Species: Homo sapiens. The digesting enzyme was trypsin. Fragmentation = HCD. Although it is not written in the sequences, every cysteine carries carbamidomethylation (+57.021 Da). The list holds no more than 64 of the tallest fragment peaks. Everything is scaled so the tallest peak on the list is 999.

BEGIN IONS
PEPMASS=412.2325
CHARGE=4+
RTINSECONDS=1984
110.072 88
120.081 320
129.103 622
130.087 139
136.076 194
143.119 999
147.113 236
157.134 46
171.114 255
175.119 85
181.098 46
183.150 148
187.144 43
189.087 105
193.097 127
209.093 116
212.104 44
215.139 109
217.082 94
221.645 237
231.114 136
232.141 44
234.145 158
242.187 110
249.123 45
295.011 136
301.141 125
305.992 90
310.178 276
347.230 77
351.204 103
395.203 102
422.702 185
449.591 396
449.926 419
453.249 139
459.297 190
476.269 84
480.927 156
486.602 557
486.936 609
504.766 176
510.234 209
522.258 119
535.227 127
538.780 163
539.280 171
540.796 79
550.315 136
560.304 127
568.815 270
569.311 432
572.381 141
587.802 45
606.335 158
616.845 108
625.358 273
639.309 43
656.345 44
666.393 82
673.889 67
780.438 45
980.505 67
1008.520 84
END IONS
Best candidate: GLEPLKNNNYRISK
Est. probability: 0.99
Mods: none; Matched intensity: 42%; Order not shown by the fragments: G1-L2, Y10-R11
Ions assigned: {"y1": 147.113, "y2": 234.145, "y3": 347.230, "y5": 666.393, "y6": 780.438, "y8": 1008.520, "y8^2+": 504.766, "y9^2+": 568.815, "y10^2+": 625.358, "y11^2+": 673.889, "y11^3+": 449.591, "b2": 171.114, "y1-18": 129.103, "y1-17": 130.087, "y9-17^2+": 560.304, "y10-17^2+": 616.845, "a2": 143.119, "immonium Y": 136.076, "y11^3+ isotope": 449.926}